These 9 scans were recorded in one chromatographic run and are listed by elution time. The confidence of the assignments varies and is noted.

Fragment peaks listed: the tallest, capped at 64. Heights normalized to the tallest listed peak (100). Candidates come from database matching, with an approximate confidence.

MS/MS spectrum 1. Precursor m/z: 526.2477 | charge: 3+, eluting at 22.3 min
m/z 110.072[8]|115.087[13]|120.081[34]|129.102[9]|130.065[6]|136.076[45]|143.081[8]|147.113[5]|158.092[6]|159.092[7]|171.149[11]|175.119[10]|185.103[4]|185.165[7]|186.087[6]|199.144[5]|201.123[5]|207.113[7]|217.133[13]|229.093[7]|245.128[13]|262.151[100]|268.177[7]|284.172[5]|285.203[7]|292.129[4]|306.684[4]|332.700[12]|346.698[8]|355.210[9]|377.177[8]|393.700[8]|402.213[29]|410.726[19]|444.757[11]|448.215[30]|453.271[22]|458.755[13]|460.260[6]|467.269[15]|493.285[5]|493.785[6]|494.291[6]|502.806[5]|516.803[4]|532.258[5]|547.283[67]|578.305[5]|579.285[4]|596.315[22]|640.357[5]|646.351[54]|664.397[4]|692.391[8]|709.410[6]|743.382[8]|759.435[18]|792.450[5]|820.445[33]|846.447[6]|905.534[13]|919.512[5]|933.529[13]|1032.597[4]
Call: AANNNWYFPTNHK
Chance of being right: 80%
Observed mass: 1575.721 Da
Marked peaks:
mz,ion
110.072,immonium H
115.087,a2
120.081,immonium F
129.102,y1-18
136.076,immonium Y
143.081,b2
147.113,y1
159.092,immonium W
284.172,y2
578.305,y5-18
579.285,y5-17
596.315,y5
743.382,y6

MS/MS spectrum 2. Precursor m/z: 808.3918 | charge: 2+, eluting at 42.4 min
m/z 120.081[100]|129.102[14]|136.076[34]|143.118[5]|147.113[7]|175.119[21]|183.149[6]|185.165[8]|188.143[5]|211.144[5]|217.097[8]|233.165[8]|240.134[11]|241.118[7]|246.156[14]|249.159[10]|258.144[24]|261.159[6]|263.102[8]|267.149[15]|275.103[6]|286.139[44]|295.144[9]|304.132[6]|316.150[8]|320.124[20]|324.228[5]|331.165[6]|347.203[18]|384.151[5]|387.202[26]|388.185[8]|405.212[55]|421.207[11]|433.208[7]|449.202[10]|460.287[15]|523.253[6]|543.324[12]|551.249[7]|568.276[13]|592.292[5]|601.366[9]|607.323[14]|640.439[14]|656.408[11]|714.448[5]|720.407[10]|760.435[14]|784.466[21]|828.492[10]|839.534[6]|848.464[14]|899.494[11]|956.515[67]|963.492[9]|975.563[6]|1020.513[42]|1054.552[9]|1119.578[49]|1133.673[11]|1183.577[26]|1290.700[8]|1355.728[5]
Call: FN(+0.98)GLYGDQLM(+15.99)LTAR
Chance of being right: 99%
Calculated mass: 1614.7712 Da
Precursor mass error: -1.3 ppm
Explained intensity: 64%
Observed mass: 1614.769 Da
Marked peaks:
mz,ion
120.081,immonium F
136.076,immonium Y
175.119,y1
246.156,y2
263.102,b2
286.139,internal-N(+0.98)GL
320.124,b3
347.203,y3
405.212,a4
433.208,b4
449.202,internal-N(+0.98)GLY
460.287,y4
543.324,y5-64
592.292,y10^2+
607.323,y5
656.408,y6-64
720.407,y6
784.466,y7-64
848.464,y7
899.494,y8-64
956.515,y9-64
963.492,y8
1020.513,y9
1119.578,y10-64
1183.577,y10

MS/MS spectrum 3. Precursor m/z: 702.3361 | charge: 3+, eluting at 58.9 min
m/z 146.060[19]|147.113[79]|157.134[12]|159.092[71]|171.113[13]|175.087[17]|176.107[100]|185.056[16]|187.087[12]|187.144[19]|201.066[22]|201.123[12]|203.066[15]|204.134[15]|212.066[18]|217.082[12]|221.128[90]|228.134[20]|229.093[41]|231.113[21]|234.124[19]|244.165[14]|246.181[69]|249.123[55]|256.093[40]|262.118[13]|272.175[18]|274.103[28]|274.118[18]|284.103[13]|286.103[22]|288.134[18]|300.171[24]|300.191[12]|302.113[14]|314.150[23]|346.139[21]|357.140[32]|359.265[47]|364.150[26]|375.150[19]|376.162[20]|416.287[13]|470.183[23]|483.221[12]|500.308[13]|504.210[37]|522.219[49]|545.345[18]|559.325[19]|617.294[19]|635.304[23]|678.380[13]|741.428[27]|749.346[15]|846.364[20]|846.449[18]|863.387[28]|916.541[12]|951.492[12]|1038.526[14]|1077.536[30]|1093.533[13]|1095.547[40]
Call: FTDSAINNFGSSWTW(+31.99)LVK
Chance of being right: 35%
Competing matches: FTDSAINNFGSSW(+31.99)TWLVK, 30%
Observed mass: 2103.986 Da
Marked peaks (best match):
mz,ion
147.113,y1
159.092,immonium W
185.056,internal-DS-18
203.066,internal-DS
217.082,internal-TD
221.128,a2
228.134,internal-IN
229.093,internal-NN
231.113,b2-18
234.124,internal-NF-28
246.181,y2
249.123,b2
256.093,internal-DSA-18
262.118,internal-NF
274.103,internal-DSA
274.118,internal-SW
288.134,internal-WT
346.139,b3-18
359.265,y3
364.150,b3
375.150,internal-TDSA
376.162,internal-NNF
504.210,b5-18
522.219,b5
559.325,y4-18
617.294,b6-18
635.304,b6
678.380,y5
749.346,b7
846.364,b8-17
846.449,y6-18
863.387,b8
951.492,y7
1038.526,y8
1077.536,y9-18
1095.547,y9

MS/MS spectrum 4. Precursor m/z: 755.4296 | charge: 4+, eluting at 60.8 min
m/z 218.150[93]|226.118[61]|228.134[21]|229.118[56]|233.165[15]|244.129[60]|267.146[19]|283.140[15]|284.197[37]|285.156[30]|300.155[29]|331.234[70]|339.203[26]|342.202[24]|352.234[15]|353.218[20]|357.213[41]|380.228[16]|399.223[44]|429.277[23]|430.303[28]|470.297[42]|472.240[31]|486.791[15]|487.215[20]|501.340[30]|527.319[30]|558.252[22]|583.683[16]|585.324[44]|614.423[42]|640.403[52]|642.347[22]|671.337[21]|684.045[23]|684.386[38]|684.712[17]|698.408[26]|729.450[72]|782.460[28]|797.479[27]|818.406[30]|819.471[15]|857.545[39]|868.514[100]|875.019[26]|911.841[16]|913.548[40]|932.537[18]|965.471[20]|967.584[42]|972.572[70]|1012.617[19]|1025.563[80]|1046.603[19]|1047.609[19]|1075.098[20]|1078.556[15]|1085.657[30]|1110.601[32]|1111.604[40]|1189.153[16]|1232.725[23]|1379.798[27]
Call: no reliable match
Observed mass: 3017.689 Da

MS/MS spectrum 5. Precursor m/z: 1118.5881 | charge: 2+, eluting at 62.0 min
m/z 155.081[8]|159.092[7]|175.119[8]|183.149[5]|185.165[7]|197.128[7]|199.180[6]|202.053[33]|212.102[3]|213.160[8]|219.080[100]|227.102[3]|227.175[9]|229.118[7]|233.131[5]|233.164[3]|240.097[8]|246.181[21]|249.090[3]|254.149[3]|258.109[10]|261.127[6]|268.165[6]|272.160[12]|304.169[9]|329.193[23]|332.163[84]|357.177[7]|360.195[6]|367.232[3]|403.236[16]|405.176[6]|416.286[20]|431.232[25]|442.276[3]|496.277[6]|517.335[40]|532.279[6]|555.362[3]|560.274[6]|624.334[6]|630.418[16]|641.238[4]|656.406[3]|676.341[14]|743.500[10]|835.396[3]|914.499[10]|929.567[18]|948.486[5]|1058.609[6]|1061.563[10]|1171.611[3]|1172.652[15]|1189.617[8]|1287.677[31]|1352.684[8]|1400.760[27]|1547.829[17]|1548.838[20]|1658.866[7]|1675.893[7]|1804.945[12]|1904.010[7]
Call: AM(+15.99)IVEQFIDNEGELITGIVK isolated at M+1
Chance of being right: 99%
Calculated mass: 2234.1504 Da
Explained intensity: 80%
Observed mass: 2235.162 Da (M+1 peak)
Marked peaks:
mz,ion
155.081,b2-64
185.165,internal-IV-28
199.180,internal-LI-28
213.160,internal-IV
219.080,b2
227.175,internal-LI
229.118,internal-VE
233.131,internal-M(+15.99)I-28
240.097,internal-EQ-18
246.181,y2
254.149,internal-ITG-18
258.109,internal-EQ
261.127,internal-M(+15.99)I
268.165,b3-64
272.160,internal-ITG
304.169,a3
332.163,b3
357.177,internal-VEQ
360.195,internal-M(+15.99)IV
367.232,b4-64
403.236,a4
405.176,internal-EQF
416.286,y4
431.232,b4
496.277,b5-64
517.335,y5
532.279,a5
560.274,b5
624.334,b6-64
630.418,y6
743.500,y7
835.396,b7
929.567,y9
948.486,b8
1058.609,y10
1172.652,y11
1287.677,y12
1400.760,y13
1547.829,y14
1548.838,y14 13C
1658.866,y15-17
1675.893,y15
1804.945,y16
1904.010,y17

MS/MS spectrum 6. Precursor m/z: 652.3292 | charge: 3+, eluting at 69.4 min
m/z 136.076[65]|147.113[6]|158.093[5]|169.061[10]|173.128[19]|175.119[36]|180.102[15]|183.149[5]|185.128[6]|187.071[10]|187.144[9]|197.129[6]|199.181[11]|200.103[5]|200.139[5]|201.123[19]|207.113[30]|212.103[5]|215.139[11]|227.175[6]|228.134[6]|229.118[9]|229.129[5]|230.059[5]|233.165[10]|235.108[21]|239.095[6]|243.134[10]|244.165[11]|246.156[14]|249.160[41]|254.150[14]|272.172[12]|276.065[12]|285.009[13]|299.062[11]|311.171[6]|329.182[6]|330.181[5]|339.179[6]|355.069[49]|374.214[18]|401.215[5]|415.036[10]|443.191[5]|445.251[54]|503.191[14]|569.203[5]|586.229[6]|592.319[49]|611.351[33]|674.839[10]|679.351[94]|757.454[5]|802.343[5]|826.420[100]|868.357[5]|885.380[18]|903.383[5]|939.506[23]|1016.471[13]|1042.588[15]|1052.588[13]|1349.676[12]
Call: EGIN(+0.98)C(+57.02)NLTLLFSFAQAR
Chance of being right: 50%
Competing matches: EGINC(+57.02)N(+0.98)LTLLFSFAQAR, 45%
Observed mass: 1953.966 Da
Marked peaks (best match):
mz,ion
158.093,y1-17
169.061,b2-18
175.119,y1
187.071,b2
187.144,internal-LT-28
197.129,internal-LT-18
199.181,internal-LL-28
200.103,internal-AQ
200.139,internal-NL-28
201.123,internal-IN(+0.98)-28
207.113,internal-FS-28
215.139,internal-LT
227.175,internal-LL
228.134,internal-NL
229.118,internal-IN(+0.98)
229.129,y2-17
235.108,internal-FS
246.156,y2
276.065,internal-N(+0.98)C(+57.02)
311.171,internal-NLT-18
329.182,internal-NLT
374.214,y3
445.251,y4
503.191,internal-IN(+0.98)C(+57.02)N
592.319,y5
679.351,y6
802.343,b7
826.420,y7
885.380,b8-18
903.383,b8
939.506,y8
1016.471,b9
1052.588,y9

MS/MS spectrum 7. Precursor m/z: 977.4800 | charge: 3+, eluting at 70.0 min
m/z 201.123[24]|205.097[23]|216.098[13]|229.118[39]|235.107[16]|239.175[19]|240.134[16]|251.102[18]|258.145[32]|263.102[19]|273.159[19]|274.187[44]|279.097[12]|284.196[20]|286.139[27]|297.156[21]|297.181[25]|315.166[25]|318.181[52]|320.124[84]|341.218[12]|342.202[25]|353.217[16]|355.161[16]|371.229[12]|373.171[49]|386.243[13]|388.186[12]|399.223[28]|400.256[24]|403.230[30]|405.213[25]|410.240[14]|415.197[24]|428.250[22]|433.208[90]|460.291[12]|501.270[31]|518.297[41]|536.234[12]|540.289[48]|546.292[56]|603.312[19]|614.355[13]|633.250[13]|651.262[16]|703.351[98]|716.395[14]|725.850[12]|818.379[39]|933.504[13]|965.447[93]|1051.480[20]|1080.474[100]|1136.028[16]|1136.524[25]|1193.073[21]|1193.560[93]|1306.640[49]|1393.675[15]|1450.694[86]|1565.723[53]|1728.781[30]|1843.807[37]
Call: LDFGILGISGIDYDGSLLDFDYHEVR isolated at M+1
Chance of being right: 99%
Calculated mass: 2928.4182 Da
Explained intensity: 80%
Observed mass: 2929.418 Da (M+1 peak)
Marked peaks:
mz,ion
201.123,a2
205.097,internal-FG
229.118,b2
235.107,internal-DF-28
240.134,internal-GIS-18
251.102,internal-DY-28
258.145,internal-GIS
263.102,internal-DF
274.187,y2
279.097,internal-DY
284.196,internal-GIL
286.139,internal-GID
315.166,internal-GISG
318.181,internal-FGI
320.124,internal-DFG
341.218,internal-GILG
342.202,internal-LLD
371.229,internal-LGIS
373.171,internal-SGID
403.230,y3
405.213,a4
415.197,b4-18
433.208,b4
518.297,a5
540.289,y4
546.292,b5
703.351,y5
716.395,b7
725.850,y12^2+
818.379,y6
965.447,y7
1080.474,y8
1136.028,y20^2+
1136.524,y20^2+ 13C
1193.560,y9
1306.640,y10
1393.675,y11
1450.694,y12
1565.723,y13
1728.781,y14
1843.807,y15

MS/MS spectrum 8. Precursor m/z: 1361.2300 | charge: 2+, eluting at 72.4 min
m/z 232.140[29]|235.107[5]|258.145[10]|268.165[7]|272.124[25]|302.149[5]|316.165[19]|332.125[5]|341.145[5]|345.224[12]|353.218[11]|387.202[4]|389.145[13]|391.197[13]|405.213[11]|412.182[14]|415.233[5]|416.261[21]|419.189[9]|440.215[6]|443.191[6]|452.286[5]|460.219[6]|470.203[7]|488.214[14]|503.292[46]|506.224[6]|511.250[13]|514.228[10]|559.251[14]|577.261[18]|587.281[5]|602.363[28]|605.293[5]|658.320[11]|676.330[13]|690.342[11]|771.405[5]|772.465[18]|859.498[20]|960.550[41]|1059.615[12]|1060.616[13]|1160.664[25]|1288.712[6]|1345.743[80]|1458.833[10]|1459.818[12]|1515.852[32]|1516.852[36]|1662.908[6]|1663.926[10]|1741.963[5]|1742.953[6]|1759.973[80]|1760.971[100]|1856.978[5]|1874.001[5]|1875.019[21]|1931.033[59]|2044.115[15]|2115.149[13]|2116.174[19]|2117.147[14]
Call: VGDFSVAIGNPFGLGQTVTSGIVSALGR isolated at M+2
Chance of being right: 99%
Calculated mass: 2718.4341 Da
Explained intensity: 80%
Observed mass: 2720.445 Da (M+2 peak)
Marked peaks:
mz,ion
232.140,y2
235.107,internal-FS
258.145,internal-SVA
272.124,b3
302.149,internal-PFG
345.224,y3
391.197,a4
405.213,internal-FSVA
415.233,internal-PFGL
416.261,y4
419.189,b4
488.214,b5-18
503.292,y5
506.224,b5
587.281,b6-18
602.363,y6
605.293,b6
658.320,b7-18
676.330,b7
771.405,b8-18
772.465,y8
859.498,y9
960.550,y10
1059.615,y11
1060.616,y11 13C
1160.664,y12
1288.712,y13
1345.743,y14
1458.833,y15
1515.852,y16
1516.852,y16 13C
1662.908,y17
1663.926,y17 13C
1741.963,y18-18
1742.953,y18-17
1759.973,y18
1760.971,y18 13C
1856.978,y19-17
1874.001,y19
1875.019,y19 13C
1931.033,y20
2044.115,y21
2115.149,y22

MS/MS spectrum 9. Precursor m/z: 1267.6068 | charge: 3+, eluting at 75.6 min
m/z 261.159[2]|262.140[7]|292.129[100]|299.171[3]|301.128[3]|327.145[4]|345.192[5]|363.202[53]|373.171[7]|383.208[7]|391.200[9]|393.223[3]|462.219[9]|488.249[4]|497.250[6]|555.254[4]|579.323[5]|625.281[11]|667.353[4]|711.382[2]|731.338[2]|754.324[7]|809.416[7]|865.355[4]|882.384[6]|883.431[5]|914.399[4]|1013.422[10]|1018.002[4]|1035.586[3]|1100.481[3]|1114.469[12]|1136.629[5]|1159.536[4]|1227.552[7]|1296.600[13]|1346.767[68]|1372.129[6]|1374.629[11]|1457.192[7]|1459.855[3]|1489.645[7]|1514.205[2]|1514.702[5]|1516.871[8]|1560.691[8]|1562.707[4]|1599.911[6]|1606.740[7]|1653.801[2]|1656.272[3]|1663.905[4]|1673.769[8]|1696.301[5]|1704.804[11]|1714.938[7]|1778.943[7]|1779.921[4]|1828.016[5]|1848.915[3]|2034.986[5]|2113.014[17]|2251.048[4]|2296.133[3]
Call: YAGVPVWNGLTDEFHPTQILADFLTMQEYAEDK isolated at M+2
Chance of being right: 99%
Calculated mass: 3797.7923 Da
Explained intensity: 60%
Observed mass: 3799.799 Da (M+2 peak)
Marked peaks:
mz,ion
261.159,internal-FL
262.140,y2
292.129,b3
301.128,internal-WN
363.202,a4
373.171,y3-18
383.208,internal-PVW
391.200,b4
462.219,y4
488.249,b5
497.250,internal-PVWN
625.281,y5
667.353,internal-PVWNGL
754.324,y6
865.355,y7-17
882.384,y7
1013.422,y8
1114.469,y9
1227.552,y10
1374.629,y11
1489.645,y12
1560.691,y13
1606.740,y27^2+
1656.272,y28^2+
1673.769,y14
1696.301,b30-17^2+
1704.804,b30^2+
2113.014,y18

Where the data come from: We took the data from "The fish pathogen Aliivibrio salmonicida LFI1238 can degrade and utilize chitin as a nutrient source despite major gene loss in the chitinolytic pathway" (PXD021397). In terms of species, the sample is from Aliivibrio salmonicida LFI1238. Sample details: strain: LFI1238; medium: minimal medium with 1% beta-chitin as sole carbon source; time: mid-exponential phase. Cleavage enzyme: trypsin. These are HCD spectra acquired on Q Exactive.